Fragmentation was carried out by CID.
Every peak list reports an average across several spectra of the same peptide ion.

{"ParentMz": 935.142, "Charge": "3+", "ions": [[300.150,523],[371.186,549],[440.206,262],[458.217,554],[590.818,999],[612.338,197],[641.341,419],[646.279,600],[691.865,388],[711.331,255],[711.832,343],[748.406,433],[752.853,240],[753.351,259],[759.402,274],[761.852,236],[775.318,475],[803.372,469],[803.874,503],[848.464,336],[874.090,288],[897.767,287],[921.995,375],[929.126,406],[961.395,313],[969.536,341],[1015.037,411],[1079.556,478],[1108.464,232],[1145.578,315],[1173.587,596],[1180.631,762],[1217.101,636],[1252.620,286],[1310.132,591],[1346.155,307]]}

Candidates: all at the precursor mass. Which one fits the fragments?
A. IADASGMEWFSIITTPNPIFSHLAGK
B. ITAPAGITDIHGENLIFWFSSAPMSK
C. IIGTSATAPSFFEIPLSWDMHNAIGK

The answer is IADASGMEWFSIITTPNPIFSHLAGK, option A.

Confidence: confident, 99%
Peak annotations: 590.82 [y11++], 1180.63 [y11+], 1217.10 [y22++], 646.28 [b7+], 1173.59 [y21++], 1310.13 [y24++], 458.22 [b5+], 371.19 [b4+], 300.15 [b3+], 1079.56 [y19++], 775.32 [b8+], 748.41 [y14++], 641.34 [y12++], 1015.04 [y18++], 929.13 [precursor-H2O+++], 691.87 [y13++], 922.00 [y17++], 969.54 [y9+], 848.46 [y16++], 961.40 [b9+], 1252.62 [y23++], 759.40 [y7+], 440.21 [b5-H2O+], 1108.46 [b10+], 612.34 [y6+]